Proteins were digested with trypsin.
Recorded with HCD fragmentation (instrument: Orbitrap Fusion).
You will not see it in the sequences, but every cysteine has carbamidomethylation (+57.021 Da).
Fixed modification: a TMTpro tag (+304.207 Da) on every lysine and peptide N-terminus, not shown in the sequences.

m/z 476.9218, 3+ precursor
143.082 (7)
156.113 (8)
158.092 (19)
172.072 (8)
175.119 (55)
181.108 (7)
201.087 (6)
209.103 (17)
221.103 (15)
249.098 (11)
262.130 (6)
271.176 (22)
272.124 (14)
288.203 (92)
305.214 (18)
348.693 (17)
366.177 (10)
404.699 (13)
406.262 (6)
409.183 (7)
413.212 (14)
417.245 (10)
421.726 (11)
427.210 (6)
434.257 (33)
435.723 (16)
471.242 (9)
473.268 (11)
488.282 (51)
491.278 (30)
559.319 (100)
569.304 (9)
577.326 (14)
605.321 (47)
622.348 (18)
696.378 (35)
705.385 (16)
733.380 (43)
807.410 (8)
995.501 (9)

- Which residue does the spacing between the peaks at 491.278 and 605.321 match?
  Subtraction gives 114.043, which matches the residue mass of asparagine (N) (114.043).

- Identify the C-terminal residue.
  Arginine (R).

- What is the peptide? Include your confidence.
  EGNQHAAELR
Confidence: 0.99

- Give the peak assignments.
  y1 175.12
y2 288.20
y3 417.25
y4 488.28
y5 559.32
y6 696.38
y6(2+) 348.69
y9 995.50
b1 434.26
b2 491.28
b3 605.32
b4 733.38
b5(2+) 435.72
b6(2+) 471.24
y1-NH3 158.09
y2-NH3 271.18
y7-NH3 807.41
b2-H2O 473.27
b5-NH3(2+) 427.21
a1 406.26
a3 577.33
a4 705.39
int AA 143.08
int GN 172.07
int HA-CO 181.11
int AE 201.09
int HA 209.10
int AAE 272.12
int HAAE 409.18
intact tag 305.21

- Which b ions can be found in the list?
  b1, b2, b3, b4, b5 and b6.

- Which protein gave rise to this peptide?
  Neurofibromin (Nf1, P97526), residues 126 to 135.

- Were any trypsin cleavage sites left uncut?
  No site was missed.